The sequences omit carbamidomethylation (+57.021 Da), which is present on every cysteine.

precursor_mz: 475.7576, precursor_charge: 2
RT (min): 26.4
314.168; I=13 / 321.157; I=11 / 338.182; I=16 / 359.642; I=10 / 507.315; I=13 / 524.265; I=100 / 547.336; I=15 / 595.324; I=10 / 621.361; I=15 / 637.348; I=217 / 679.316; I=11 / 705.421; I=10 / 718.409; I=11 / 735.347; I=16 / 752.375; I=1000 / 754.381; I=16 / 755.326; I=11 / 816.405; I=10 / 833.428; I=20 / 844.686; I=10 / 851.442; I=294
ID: VVDIWYR
Confidence: 99%
Mods: none
Formula: C46H67N11O11
Calculated monoisotopic mass: 949.5022 Da
Error: -1.6 ppm
Intensity explained: 93%
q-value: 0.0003
Neutral mass: 949.501 Da
Fragment matches: b3 (314.168) | y2-NH3 (321.157) | y2 (338.182) | y3 (524.265) | b5-H2O (595.324) | y4 (637.348) | y5-NH3 (735.347) | y5 (752.375) | y6-H2O (833.428) | y6 (851.442)

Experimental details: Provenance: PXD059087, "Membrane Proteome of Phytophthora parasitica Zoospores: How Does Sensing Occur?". Sample origin: Phytophthora nicotianae. Recorded for this sample: material: zoospore flagella membrane fraction; time: zoospore stage; medium: V8 liquid medium, then 2% water agar for 7 days, zoospores released in water; extract: membrane-enriched (Mem-PER), SDS-PAGE gel band in-gel tryptic digest. Proteins were digested with trypsin. Instrument = timsTOF Pro.